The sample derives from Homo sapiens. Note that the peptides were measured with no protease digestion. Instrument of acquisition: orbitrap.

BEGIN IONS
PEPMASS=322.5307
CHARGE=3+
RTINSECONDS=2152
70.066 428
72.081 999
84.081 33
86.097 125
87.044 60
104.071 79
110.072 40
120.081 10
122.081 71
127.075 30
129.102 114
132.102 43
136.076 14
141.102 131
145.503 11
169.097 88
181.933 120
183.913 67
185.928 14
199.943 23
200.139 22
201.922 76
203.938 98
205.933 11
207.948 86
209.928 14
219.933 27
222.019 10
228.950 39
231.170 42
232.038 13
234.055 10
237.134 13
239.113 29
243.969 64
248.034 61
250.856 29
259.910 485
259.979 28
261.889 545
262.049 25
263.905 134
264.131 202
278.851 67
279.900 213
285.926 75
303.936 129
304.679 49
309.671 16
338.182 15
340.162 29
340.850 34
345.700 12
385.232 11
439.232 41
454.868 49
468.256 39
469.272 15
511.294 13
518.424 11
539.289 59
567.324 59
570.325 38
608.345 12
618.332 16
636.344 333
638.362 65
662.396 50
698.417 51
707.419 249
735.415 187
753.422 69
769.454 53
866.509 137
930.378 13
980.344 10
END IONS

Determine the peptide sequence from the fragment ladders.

Charge 3+ and m/z 322.5307 put the neutral mass of the precursor at 964.570 Da.

y ladder as read from the C-terminus, with water plus a proton (19.018) as the base:
y1 132.102: +113.084 = L/I
y2 231.170: +99.068 = V
y4 469.272: +238.102 = a gap that may be H + T (this step gives no order)
y5 570.325: +101.053 = T
y6 698.417: +128.092 = K
y7 769.454: +71.037 = A
y8 866.509: +97.055 = P
Interval from the last y ion to the full peptide (MH+): 99.07 = V

Sequence with mass gaps: VPAKT{238.102}VL. L is written for L/I.

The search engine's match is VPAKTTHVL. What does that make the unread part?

238.102 = TH (calculated 238.107)
Its calculated mass is 964.571 Da, and the precursor gives 964.570.

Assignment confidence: confident, 99%
Peak identities: immonium P = 70.066 | immonium V = 72.081 | immonium K-NH3 = 84.081 | immonium L/I = 86.097 | immonium H = 110.072 | y1+ = 132.102 | y2+ = 231.170 | int. THV = 338.182 | int. TTH = 340.162 | y7++ = 385.232 | int. TTHV = 439.232 | int. KTTH = 468.256 | y4+ = 469.272 | y5+ = 570.325 | int. PAKTTH = 636.344 | y6+ = 698.417 | a7+ = 707.419 | b7+ = 735.415 | y7+ = 769.454 | y8+ = 866.509